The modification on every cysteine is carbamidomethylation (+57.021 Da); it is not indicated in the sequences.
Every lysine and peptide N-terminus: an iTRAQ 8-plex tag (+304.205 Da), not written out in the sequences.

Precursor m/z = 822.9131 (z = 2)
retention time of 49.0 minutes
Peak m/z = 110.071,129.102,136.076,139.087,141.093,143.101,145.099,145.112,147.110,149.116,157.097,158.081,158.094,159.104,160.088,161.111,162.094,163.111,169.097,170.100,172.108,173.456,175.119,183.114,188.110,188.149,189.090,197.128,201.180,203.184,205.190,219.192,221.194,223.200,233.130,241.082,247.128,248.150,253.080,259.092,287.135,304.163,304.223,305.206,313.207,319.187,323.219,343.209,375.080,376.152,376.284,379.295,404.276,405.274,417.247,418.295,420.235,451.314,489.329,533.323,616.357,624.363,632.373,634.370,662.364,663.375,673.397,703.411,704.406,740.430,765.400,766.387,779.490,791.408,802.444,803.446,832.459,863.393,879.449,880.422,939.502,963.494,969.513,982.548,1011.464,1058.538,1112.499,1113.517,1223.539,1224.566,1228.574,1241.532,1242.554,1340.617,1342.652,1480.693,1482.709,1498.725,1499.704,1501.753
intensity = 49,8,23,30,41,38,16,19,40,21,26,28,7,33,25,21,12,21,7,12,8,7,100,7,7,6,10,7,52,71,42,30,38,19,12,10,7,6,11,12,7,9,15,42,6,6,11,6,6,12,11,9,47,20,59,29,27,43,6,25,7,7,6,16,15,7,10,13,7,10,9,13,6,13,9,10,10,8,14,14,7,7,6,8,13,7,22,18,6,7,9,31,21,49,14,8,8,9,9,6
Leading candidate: VETMNYADIER, secure, 99%
Mods: only the fixed ones
Backbone bonds with an ion: 8 of 10
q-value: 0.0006
Observed mass: 1643.812 Da
Peptide ends: one end was not made by the enzyme
What each peak is:
* 136.076 = imm(Y)
* 158.094 = y(1)-NH3
* 175.119 = y(1)
* 287.135 = y(2)-NH3
* 304.163 = y(2)
* 376.284 = a(1)
* 404.276 = b(1)
* 417.247 = y(3)
* 533.323 = b(2)
* 616.357 = b(3)-H2O
* 634.370 = b(3)
* 765.400 = b(4)
* 766.387 = y(6)
* 863.393 = y(7)-NH3
* 879.449 = b(5)
* 880.422 = y(7)
* 1011.464 = y(8)
* 1112.499 = y(9)
* 1223.539 = y(10)-H2O
* 1228.574 = b(8)
* 1241.532 = y(10)

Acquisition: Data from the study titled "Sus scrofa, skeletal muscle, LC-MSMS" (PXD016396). This sample is of Sus scrofa domesticus origin. Sample details: run type: fraction series; strain: Duroc x Landrace x Large White crossbred; material: longissimus dorsi skeletal muscle; multiplexed diets: control (1.31% lysine), lysine deficiency (0.83% lysine), lysine rescue, pooled reference; fraction: 8. Digestion protease: trypsin. Acquisition: HCD on Orbitrap Fusion.